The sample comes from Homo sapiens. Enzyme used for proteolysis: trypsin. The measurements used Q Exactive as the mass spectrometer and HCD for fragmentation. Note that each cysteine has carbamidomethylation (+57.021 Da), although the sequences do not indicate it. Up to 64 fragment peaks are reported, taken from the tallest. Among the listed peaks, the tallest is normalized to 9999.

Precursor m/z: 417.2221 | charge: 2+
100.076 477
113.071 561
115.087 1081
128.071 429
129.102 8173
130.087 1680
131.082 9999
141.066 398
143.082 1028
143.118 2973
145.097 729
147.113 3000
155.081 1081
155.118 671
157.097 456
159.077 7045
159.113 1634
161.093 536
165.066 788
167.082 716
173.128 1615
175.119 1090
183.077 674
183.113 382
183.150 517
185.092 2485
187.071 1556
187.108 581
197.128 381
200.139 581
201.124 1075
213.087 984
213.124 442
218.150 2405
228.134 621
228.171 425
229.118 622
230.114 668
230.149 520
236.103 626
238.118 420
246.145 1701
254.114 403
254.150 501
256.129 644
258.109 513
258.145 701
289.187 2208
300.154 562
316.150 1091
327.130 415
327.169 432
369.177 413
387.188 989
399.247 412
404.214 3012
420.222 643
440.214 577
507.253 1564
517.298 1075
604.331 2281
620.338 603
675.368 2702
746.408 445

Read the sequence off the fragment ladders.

The precursor is at m/z 417.2221, its charge is 2+, and its neutral mass is 832.430 Da.

y series (read from the C-terminus; start 19.018, water plus a proton):
y1 147.113: +128.095 = K
y2 218.150: +71.037 = A
y3 289.187: +71.037 = A
y4 404.214: +115.027 = D
y5 517.298: +113.084 = L/I
y6 604.331: +87.033 = S
y7 675.368: +71.037 = A
y8 746.408: +71.040 = A
The last y ion falls 87.03 short of MH+, which corresponds to S

In the b series, reading runs from the N-terminus and begins at a proton (1.007):
b2 159.077: +158.070 = perhaps A + S, or G + T (order unknown)
b3 230.114: +71.037 = A

Calculated mass 832.429 Da; matched peptide SAASIDAAK. Note that the steps do not separate L from I.

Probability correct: 99%
Ion assignments: 115.087 = AA-CO internal | 129.102 = y1-H2O | 130.087 = y1-NH3 | 131.082 = a2 | 141.066 = b2-H2O | 143.082 = AA internal | 147.113 = y1 | 159.077 = b2 | 187.071 = DA internal | 200.139 = y2-H2O | 201.124 = y2-NH3 | 218.150 = y2 | 229.118 = ID internal | 230.114 = b3 | 258.109 = DAA internal | 289.187 = y3 | 300.154 = IDA internal | 316.150 = SID internal | 387.188 = y4-NH3 | 404.214 = y4 | 517.298 = y5 | 604.331 = y6 | 675.368 = y7 | 746.408 = y8